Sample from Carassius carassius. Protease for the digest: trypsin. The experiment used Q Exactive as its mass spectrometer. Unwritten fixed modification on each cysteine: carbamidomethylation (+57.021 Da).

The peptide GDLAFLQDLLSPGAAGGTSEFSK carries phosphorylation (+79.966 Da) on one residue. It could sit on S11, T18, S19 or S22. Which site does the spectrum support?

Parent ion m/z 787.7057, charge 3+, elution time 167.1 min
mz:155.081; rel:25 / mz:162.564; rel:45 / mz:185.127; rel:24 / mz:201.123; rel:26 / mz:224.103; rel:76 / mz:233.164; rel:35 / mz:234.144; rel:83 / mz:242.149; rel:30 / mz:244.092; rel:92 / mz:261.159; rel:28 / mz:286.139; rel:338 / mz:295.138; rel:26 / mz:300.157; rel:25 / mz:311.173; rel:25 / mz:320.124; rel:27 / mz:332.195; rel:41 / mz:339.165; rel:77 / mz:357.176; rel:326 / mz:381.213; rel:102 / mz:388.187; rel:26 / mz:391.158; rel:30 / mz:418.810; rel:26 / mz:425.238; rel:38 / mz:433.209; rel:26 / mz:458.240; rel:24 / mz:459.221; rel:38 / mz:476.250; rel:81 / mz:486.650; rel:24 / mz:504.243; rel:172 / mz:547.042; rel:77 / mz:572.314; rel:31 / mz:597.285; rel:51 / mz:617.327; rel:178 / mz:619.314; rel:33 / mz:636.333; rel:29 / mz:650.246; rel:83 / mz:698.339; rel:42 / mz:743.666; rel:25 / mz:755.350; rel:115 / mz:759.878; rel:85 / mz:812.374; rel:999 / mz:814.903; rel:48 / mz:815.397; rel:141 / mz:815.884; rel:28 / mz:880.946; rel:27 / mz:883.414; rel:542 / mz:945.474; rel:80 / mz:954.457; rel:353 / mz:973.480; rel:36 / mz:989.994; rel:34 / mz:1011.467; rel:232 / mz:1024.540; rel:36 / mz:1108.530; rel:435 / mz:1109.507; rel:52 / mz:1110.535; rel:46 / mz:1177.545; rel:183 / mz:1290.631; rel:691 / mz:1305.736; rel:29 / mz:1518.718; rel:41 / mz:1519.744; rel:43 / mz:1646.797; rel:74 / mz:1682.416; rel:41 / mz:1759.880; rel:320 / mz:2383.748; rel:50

Fits S11, not T18: y8 at 812.374, y9 at 883.414 and y12 at 1108.530. It is S11, and not S19, that fits y8 at 812.374, y9 at 883.414 and y12 at 1108.530. The site that agrees with y8 at 812.374, y9 at 883.414 and y12 at 1108.530 is S11 and not S22. So it is S11: GDLAFLQDLLS(ph)PGAAGGTSEFSK.

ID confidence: 99%
Peak annotations: 155.081 internal PG, 185.127 internal LA, 233.164 internal FL-28, 234.144 y2, 242.149 internal LQ, 244.092 internal QD, 261.159 internal FL, 286.139 b3, 300.157 internal DLA, 332.195 internal LAF, 339.165 b4-18, 357.176 b4, 381.213 y3, 433.209 y9-18^2, 476.250 a5, 504.243 b5, 597.285 y5, 617.327 b6, 698.339 y6, 755.350 y7, 759.878 y16-98^2, 812.374 y8, 883.414 y9, 954.457 y10, 1011.467 y11, 1108.530 y12, 1177.545 y13-98, 1290.631 y14-98, 1646.797 y17-98, 1759.880 y18-98